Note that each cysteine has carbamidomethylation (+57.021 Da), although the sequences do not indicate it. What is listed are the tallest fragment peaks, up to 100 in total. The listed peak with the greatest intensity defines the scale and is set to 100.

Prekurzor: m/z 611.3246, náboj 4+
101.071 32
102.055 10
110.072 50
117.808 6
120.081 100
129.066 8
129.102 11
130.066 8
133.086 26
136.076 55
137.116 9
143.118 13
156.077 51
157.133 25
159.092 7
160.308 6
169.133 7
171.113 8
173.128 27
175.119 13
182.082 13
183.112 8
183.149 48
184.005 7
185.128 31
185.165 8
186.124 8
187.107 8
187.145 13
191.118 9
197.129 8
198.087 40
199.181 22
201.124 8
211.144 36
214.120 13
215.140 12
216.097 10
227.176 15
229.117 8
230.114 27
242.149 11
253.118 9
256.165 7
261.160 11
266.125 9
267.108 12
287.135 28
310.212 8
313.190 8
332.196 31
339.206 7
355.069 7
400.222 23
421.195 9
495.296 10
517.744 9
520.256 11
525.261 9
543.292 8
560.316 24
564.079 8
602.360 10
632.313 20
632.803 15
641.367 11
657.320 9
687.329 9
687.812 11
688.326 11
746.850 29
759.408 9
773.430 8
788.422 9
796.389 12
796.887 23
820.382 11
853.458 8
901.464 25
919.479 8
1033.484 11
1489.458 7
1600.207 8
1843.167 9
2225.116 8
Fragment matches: 156.077 -> y(1) +H, 421.195 -> y(3) +HQ, 520.256 -> y(4) +V, 657.320 -> y(5) +H, 820.382 -> y(6) +Y, 1033.484 -> y(8) +NV, 632.313 -> y(10)²⁺ +MV, 746.850 -> y(12)²⁺ +TQ, 796.389 -> y(13)²⁺ +V, 901.464 -> y(15)²⁺ +PL, 216.097 -> b(3) +GSA, 287.135 -> b(4) +A, 400.222 -> b(5) +L, 641.367 -> b(7) +LQ, 266.125 -> y(2)-H2O, 267.108 -> y(2)-NH3, 687.812 -> y(11)-NH3²⁺, 198.087 -> b(3)-H2O, 495.296 -> b(6)-H2O, 230.114 -> internal SAA, 256.165 -> internal AAL, 310.212 -> internal PLV, 101.071 -> imm Q, 110.072 -> imm H, 136.076 -> imm Y, 796.887 -> y(13)²⁺+i
Candidate: GSAALLQPLVTQMVNVYHVHQH
Match confidence: almost certain, 99%
Could also be: none in contention
Precursor error: +2.3 ppm
Explained intensity: 40%
Backbone bonds with an ion: 13 of 21
Protein match: Transportin-3 (TNPO3, Q9Y5L0)
Protein positions: 676-697
Residues the ladder does not order: G1-A3, L6-Q7, P8-L9, T11-Q12, M13-V14, N15-V16, H20-Q21

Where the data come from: The sample was taken from Homo sapiens. Experimental condition: material: formalin-fixed paraffin-embedded tumor tissue; clinical group: diffuse large B-cell lymphoma; mixed: patient tumor and super-SILAC cell line standard; extract: tryptic peptides, strong anion exchange fractionation. Note that fragmentation was by HCD.